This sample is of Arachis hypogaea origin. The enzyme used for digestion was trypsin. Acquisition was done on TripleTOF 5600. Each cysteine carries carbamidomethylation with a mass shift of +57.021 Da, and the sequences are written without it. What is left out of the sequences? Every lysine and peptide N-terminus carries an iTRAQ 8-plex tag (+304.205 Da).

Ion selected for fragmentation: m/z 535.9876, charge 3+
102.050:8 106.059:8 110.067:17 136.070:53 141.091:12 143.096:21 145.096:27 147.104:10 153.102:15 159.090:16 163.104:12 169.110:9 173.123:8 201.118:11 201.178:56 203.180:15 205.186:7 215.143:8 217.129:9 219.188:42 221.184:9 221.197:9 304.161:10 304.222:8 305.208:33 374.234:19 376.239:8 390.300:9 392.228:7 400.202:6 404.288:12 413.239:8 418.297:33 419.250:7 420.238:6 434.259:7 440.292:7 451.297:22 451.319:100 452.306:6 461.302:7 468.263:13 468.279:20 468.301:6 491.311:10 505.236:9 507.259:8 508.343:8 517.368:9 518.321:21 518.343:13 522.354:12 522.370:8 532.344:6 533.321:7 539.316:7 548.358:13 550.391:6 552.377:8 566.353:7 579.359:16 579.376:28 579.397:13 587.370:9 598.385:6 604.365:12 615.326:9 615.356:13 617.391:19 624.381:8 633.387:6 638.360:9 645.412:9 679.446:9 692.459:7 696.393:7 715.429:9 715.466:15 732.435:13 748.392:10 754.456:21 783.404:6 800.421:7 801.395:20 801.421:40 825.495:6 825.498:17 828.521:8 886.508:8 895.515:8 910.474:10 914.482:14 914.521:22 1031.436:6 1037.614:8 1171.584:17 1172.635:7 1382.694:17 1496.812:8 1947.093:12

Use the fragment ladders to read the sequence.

The precursor, m/z 535.9876 with charge state 3+, has neutral mass 1604.941 Da.

y ladder (C-terminus first), start = water + proton (19.018):
y1 451.319: +432.301 = K(+304.21)
y2 522.354: +71.035 = A
y3 579.376: +57.022 = G
y4 692.459: +113.083 = L/I
Last y ion to whole peptide (MH+): 913.49 = residues not identified by this step

b ions: N-terminus first, starting mass one proton (1.007):
b1 468.279: +467.272 = Y with the terminal +304.21
b2 615.356: +147.077 = F
b ion 801.421: +186.065 = a mass that would fit W, or A + D, or E + G

Given the precursor mass, the b ion at 801.421 and the y ion at 692.459 break bonds that are 113.08 apart: L/I

So far the sequence reads YF<gap 186.065>LLGAK, with masses in place of the unread parts. L is written for L/I.

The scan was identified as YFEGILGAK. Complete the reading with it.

186.065 Da is EG, whose residues add up to 186.064.
The peptide's calculated mass is 1604.939 Da.

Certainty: 0.99
Peak identities: {"y1": 451.319, "y2": 522.354, "y3": 579.376, "y4": 692.459, "b1": 468.279, "b2": 615.356, "b4": 801.421, "b5": 914.482, "b4-H2O": 783.404}